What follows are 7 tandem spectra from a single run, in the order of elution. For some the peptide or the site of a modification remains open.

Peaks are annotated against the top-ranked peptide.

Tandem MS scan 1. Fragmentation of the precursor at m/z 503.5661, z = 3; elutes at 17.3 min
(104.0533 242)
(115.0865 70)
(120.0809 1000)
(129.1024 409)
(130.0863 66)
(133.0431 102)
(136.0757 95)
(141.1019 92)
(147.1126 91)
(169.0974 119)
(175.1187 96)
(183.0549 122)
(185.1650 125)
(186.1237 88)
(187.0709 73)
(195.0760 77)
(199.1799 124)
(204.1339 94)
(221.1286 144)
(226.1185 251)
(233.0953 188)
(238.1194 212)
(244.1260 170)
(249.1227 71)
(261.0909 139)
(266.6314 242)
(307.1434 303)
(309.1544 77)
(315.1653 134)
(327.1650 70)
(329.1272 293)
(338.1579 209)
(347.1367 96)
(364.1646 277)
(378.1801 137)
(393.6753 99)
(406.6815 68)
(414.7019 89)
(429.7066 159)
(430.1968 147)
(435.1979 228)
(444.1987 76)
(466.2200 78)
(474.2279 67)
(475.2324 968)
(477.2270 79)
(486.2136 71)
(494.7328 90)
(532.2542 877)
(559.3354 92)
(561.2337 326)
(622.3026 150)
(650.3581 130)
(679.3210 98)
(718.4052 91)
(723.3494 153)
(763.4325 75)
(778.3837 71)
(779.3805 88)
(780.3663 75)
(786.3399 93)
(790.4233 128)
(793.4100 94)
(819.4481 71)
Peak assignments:
- 147.1126: y1
- 307.1434: y2
- 378.1801: y3
- 475.2324: y4
- 238.1194: y4++
- 622.3026: y5
- 723.3494: y6
- 561.2337: b4
- 786.3399: b6
- 393.6753: b6++
- 444.1987: b7++
- 129.1024: y1-H2O
- 130.0863: y1-NH3
- 466.2200: y8-NH3++
- 435.1979: b7-H2O++
- 141.1019: internal PA-CO
- 169.0974: internal PA
- 221.1286: internal TF-CO
- 226.1185: internal PQ
- 249.1227: internal TF
- 309.1544: internal PQT-H2O
- 327.1650: internal PQT
- 329.1272: internal PAC[+57.0215]
- 104.0533: M immonium
- 120.0809: F immonium
- 133.0431: C(cam) immonium
Candidate: [+57.0215]-MEKDPQTFPAC[+57.0215]K
Match confidence: 0.30
Close rivals: MEK[+57.0215]DPQTFPAC[+57.0215]K, probability 0.25; MEKD[+57.0215]PQTFPAC[+57.0215]K, probability 0.15; another sequence or form, probability 0.30
The doubt is over which residue is modified.
Measured neutral mass: 1507.676 Da

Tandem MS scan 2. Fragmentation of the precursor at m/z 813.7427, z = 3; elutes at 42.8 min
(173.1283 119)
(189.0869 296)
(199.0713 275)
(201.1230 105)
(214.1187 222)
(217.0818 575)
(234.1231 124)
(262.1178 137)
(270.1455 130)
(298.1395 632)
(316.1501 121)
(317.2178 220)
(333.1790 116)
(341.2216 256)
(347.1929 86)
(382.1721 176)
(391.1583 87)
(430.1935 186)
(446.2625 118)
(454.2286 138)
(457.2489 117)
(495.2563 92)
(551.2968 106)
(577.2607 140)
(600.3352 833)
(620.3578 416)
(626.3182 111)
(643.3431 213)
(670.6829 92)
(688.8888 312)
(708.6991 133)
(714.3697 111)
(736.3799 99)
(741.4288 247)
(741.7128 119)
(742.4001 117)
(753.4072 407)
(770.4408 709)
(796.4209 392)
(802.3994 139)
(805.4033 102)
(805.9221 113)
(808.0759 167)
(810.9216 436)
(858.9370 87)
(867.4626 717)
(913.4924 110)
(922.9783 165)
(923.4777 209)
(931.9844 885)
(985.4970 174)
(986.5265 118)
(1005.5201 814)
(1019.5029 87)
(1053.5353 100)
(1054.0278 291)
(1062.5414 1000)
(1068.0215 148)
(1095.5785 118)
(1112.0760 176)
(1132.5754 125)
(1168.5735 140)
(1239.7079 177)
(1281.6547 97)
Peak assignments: no assignments
Candidate: none found
Measured neutral mass: 2438.206 Da

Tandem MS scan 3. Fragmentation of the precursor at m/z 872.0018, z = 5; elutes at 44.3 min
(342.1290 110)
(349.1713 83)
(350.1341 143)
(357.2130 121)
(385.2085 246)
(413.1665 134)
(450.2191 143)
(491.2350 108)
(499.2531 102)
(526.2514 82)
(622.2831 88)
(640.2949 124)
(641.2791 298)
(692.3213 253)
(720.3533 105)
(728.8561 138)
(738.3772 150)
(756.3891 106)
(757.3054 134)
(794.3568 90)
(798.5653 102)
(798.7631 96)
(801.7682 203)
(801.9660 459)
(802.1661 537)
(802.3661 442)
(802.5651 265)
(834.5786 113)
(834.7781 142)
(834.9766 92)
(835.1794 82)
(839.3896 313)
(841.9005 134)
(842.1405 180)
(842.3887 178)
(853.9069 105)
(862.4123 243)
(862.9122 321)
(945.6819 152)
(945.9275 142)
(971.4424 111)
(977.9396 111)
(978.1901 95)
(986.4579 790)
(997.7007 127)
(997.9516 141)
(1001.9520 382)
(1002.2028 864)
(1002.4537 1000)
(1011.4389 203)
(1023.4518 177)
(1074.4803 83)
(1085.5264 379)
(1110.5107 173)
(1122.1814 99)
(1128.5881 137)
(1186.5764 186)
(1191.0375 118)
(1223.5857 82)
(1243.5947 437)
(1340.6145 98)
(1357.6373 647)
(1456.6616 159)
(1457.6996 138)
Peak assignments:
- 491.2350: y4
- 1023.4518: y17++
- 1191.0375: y20++
- 794.3568: y20+++
- 1456.6616: y24++
- 971.4424: y24+++
- 1122.1814: y28+++
- 350.1341: b3
Candidate: DAYPEDAIDPINKPTFWPHTPEEQHDYVDKDAQPTHH with an M+2 precursor
Match confidence: 0.40
Close rivals: another sequence or form, probability 0.60
Measured neutral mass: 4354.973 Da (M+2 peak)

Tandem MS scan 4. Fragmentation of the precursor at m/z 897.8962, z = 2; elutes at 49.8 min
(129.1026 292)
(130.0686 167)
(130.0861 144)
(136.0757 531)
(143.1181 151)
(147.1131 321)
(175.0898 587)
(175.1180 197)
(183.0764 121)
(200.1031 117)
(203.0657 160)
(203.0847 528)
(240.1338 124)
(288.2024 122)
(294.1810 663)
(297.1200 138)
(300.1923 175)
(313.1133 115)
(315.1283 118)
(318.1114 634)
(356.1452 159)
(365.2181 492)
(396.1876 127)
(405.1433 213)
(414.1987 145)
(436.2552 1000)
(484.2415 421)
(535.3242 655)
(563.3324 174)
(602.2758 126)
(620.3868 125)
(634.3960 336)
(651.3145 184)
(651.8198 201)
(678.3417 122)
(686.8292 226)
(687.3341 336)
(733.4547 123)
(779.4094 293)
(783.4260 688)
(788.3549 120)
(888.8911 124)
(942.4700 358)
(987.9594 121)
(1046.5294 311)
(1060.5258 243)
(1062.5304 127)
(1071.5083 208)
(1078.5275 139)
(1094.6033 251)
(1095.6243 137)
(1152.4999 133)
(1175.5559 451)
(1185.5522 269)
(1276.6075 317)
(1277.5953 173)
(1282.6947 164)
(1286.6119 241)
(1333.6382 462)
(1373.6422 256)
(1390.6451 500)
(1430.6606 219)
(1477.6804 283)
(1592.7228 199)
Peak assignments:
- 147.1131: y1
- 294.1810: y2
- 365.2181: y3
- 436.2552: y4
- 535.3242: y5
- 634.3960: y6
- 733.4547: y7
- 1060.5258: y10
- 1175.5559: y11
- 1276.6075: y12
- 1333.6382: y13
- 1390.6451: y14
- 1477.6804: y15
- 203.0847: b2
- 318.1114: b3
- 405.1433: b4
- 129.1026: y1-H2O
- 130.0861: y1-NH3
- 175.0898: a2
- 888.8911: prec-H2O++
- 203.0657: internal DS
Candidate: MADSGGTDD[-18.0106]DDVVVAAFK
Match confidence: 0.25
Close rivals: MADSGGTDDD[-18.0106]DVVVAAFK, probability 0.25; MADSGGTDDDD[-18.0106]VVVAAFK, probability 0.25; MADSGGTD[-18.0106]DDDVVVAAFK, probability 0.15
The doubt is over which residue is modified.
Protein: EF-hand domain-containing protein (PSYICH_LOCUS14767, A0A9P0D530) | Location: 117-134 | Species: Psylliodes chrysocephalus | Measured neutral mass: 1793.778 Da

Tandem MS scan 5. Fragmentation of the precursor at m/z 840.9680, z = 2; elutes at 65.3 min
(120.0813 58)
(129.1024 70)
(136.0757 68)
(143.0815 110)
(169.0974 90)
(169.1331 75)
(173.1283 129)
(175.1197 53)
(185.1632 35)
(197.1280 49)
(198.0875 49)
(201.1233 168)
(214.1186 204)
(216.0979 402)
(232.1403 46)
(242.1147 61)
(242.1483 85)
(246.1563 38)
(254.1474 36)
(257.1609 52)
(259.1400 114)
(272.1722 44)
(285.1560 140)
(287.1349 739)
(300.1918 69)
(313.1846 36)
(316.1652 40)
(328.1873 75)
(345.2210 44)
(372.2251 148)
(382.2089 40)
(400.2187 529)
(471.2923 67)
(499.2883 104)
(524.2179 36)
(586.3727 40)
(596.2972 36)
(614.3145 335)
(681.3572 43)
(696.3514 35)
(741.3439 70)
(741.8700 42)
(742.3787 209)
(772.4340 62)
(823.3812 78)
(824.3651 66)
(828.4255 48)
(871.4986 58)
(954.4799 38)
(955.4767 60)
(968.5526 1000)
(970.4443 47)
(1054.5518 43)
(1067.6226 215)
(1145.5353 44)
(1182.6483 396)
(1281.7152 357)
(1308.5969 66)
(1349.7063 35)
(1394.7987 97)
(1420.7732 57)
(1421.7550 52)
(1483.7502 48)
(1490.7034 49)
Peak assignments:
- 175.1197: y1
- 232.1403: y2
- 345.2210: y3
- 586.3727: y5
- 772.4340: y7
- 871.4986: y8
- 968.5526: y9
- 1067.6226: y10
- 1182.6483: y11
- 1281.7152: y12
- 1394.7987: y13
- 216.0979: b2
- 287.1349: b3
- 400.2187: b4
- 499.2883: b5
- 614.3145: b6
- 198.0875: b2-H2O
- 382.2089: b4-H2O
- 259.1400: a3
- 372.2251: a4
- 471.2923: a5
- 169.1331: internal VP-CO
- 197.1280: internal VP
- 242.1483: internal QI
- 254.1474: internal PVG
- 328.1873: internal IVD
Candidate: [+57.0215]-TGAIVDVPVGEQILGR
Match confidence: 0.70
Close rivals: another sequence or form, probability 0.30
Measured neutral mass: 1679.921 Da

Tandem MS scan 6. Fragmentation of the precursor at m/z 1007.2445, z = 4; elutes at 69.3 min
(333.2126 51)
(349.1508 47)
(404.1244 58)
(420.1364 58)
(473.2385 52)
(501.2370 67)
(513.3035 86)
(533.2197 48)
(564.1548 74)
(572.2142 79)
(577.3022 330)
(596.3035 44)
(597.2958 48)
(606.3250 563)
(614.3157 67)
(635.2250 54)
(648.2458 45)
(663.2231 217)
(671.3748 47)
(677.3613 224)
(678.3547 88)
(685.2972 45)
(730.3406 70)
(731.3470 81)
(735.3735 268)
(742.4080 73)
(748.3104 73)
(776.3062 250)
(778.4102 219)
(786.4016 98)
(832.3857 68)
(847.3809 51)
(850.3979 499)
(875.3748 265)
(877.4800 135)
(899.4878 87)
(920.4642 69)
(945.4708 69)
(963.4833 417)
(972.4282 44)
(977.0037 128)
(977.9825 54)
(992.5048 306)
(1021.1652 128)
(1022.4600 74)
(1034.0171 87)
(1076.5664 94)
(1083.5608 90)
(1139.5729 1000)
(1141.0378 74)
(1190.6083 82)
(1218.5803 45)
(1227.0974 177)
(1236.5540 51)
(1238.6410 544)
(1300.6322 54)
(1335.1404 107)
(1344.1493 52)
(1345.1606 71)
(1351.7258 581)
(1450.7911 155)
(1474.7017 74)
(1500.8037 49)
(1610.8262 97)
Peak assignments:
- 333.2126: y3
- 577.3022: y5
- 678.3547: y6
- 735.3735: y7
- 850.3979: y8
- 963.4833: y9
- 1076.5664: y10
- 1190.6083: y11
- 786.4016: y14++
- 501.2370: b5
- 614.3157: b6
- 742.4080: b7
- 920.4642: b17++
- 977.0037: b18++
- 1034.0171: b19++
- 1083.5608: b20++
- 1227.0974: b23++
- 1300.6322: b24++
- 1344.1493: b25++
- 1474.7017: b27++
- 1021.1652: b28+++
- 513.3035: y5-CH4SO
- 671.3748: y7-CH4SO
- 832.3857: y8-H2O
- 899.4878: y9-CH4SO
- 473.2385: y9-H2O++
- 596.3035: b6-H2O
- 597.2958: b6-NH3
- 1218.5803: b23-NH3++
- 1335.1404: b25-H2O++
- 349.1508: internal SFN
Candidate: TENGVLKPGTDKENDQLLNVDGDFSFNLLDGTPM[+15.9949]SVK with an M+2 precursor
Match confidence: 0.95
Close rivals: nothing close
Modifications: oxidation on M34 | Protein: Uncharacterized protein (PSYICH_LOCUS6101, A0A9P0CME9) | Location: 56-92 | Species: Psylliodes chrysocephalus | Measured neutral mass: 4024.949 Da (M+2 peak)

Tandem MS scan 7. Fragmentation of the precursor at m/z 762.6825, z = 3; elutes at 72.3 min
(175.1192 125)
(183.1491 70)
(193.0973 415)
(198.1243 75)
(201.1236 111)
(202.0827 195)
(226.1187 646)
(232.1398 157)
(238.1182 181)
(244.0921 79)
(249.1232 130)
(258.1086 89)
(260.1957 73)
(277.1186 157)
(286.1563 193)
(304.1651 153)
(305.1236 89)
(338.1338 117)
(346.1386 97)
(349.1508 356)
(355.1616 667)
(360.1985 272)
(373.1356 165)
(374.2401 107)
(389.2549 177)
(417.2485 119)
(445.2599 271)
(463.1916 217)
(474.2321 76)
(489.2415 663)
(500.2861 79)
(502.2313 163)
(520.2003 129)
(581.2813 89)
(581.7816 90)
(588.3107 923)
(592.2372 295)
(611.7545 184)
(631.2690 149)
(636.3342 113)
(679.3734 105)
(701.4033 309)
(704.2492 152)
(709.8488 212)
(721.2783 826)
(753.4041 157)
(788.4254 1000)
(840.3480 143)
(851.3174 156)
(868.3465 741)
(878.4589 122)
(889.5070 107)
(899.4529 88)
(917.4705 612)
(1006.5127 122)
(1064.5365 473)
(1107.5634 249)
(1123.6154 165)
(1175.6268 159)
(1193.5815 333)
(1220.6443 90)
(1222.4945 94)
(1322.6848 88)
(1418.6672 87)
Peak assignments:
- 175.1192: y1
- 232.1398: y2
- 360.1985: y3
- 489.2415: y4
- 588.3107: y5
- 788.4254: y7
- 917.4705: y8
- 1064.5365: y9
- 1193.5815: y10
- 709.8488: y12++
- 349.1508: b2
- 463.1916: b3
- 592.2372: b4
- 721.2783: b5
- 868.3465: b6
- 1222.4945: b9
- 899.4529: y8-H2O
- 704.2492: b5-NH3
- 851.3174: b6-NH3
- 193.0973: a1
- 840.3480: a6
- 198.1243: internal PQ-CO
- 201.1236: internal SL
- 226.1187: internal PQ
- 244.0921: internal NE
- 249.1232: internal EF-CO
- 258.1086: internal QE
- 277.1186: internal EF
- 355.1616: internal PQE
- 373.1356: internal NEE
- 502.2313: internal EFPQ
- 520.2003: internal NEEF
- 631.2690: internal PQEFE
Candidate: [+57.0215]-YQNEEFPQEFESLVEQGR
Match confidence: 0.70
Close rivals: another sequence or form, probability 0.30
Measured neutral mass: 2285.026 Da

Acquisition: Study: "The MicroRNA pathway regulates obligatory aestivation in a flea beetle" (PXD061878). The sample under study is from Psylliodes chrysocephalus. The study asks whether the microRNA pathway regulates obligatory summer dormancy (aestivation) in the cabbage stem flea beetle. Female adults fed dsRNA against Dicer-1 and Drosha, or control dsRNA against GFP, were sampled before aestivation (5 days) and during aestivation (15 days), with controls also at 30 days. Whole-body proteomes were compared by label-free quantification. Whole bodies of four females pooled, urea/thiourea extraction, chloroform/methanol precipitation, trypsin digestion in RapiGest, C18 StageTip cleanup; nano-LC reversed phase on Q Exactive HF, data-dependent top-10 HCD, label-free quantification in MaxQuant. Sample details: material: whole body, adult females (pool of 4). Proteins were digested with trypsin. Peptide fragmentation: HCD.